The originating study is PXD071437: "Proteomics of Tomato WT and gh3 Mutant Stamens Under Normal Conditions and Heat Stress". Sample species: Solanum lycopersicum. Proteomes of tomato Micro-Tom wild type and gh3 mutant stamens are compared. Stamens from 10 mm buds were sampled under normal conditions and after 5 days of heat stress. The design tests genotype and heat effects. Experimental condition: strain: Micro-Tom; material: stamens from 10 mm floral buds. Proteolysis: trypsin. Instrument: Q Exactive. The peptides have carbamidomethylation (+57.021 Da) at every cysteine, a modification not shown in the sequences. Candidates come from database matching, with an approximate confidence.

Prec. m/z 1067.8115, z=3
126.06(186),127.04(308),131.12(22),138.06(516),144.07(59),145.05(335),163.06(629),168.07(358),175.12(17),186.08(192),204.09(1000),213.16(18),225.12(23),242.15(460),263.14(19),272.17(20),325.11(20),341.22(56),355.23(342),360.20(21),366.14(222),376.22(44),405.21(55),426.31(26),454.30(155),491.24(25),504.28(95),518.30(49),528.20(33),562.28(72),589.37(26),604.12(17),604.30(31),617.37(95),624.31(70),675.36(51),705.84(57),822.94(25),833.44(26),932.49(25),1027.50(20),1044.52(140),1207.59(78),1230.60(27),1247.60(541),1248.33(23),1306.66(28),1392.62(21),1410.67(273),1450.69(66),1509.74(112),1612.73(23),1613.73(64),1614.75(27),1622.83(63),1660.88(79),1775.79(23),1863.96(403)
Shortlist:
1) IQIVYPN(+1540.53)GTLAMNAR	0.90
Modified residues: an N-glycan of composition HexNAc2Hex7 on N7 | Molecular formula: C131H217N23O66S | Calculated mass: 3200.4052 Da | Bonds covered: 10 of 14 | Precursor neutral mass: 3200.413 Da | Order not fixed by the main ion series: I1-Q2, P6-N7, G8-T9, N13-A14
Labelled peaks:
| m/z | ion |
|---|---|
| 175.12 | y1 |
| 360.20 | y3 |
| 491.24 | y4 |
| 562.28 | y5 |
| 675.36 | y6 |
| 833.44 | y8 |
| 1044.52 | y10 |
| 1207.59 | y11 |
| 604.30 | y11++ |
| 1306.66 | y12 |
| 242.15 | b2 |
| 355.23 | b3 |
| 454.30 | b4 |
| 617.37 | b5 |
| 1027.50 | y10-NH3 |
| 225.12 | b2-NH3 |
| 426.31 | a4 |
| 589.37 | a5 |
| 138.06 | HexNAc fragment oxonium |
| 144.07 | HexNAc fragment oxonium |
| 168.07 | HexNAc-2H2O oxonium |
| 186.08 | HexNAc-H2O oxonium |
| 204.09 | HexNAc oxonium |
| 366.14 | HexHexNAc oxonium |
| 528.20 | Hex2HexNAc oxonium |
| 932.49 | Y1++ |
| 1660.88 | Y0 |
| 1863.96 | Y1 |
| 213.16 | internal IV |
| 263.14 | internal VY |
| 341.22 | internal QIV |
| 376.22 | internal IVY |
| 504.28 | internal QIVY |